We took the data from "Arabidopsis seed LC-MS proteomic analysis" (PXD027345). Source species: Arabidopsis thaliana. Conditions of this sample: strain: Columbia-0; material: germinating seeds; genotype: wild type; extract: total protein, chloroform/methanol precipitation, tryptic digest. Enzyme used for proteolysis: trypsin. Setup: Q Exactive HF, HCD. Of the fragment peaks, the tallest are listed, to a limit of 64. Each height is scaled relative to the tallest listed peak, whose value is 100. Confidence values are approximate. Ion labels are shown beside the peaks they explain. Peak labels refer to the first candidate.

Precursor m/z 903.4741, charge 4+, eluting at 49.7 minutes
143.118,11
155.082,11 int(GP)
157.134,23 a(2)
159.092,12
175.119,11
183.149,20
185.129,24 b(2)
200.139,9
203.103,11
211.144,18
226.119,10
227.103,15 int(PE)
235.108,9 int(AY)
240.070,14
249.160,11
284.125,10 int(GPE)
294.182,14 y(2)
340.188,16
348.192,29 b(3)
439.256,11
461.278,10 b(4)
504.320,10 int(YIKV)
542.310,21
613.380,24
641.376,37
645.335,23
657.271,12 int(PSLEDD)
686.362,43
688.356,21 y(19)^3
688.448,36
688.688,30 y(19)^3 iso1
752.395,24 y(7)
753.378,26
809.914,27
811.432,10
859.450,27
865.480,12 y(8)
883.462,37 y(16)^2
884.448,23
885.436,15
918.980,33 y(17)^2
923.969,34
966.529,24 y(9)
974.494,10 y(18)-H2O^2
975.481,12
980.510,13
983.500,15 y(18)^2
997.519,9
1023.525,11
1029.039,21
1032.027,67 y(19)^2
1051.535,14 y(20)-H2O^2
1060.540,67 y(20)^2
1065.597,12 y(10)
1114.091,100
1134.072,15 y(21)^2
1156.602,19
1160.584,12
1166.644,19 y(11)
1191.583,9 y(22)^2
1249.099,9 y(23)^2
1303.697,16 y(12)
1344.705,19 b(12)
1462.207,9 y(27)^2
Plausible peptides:
* LAYIKVPSLEDDFGPEAGEYLHTVTLGSGKEFK 90%
Calculated mass: 3609.8243 Da | Share of listed intensity explained: 47% | Bonds covered: 19 of 32 | Residues whose order the peaks leave open: L1-A2, K5-V6, P7-E10, G18-L21, G27-E31, F32-K33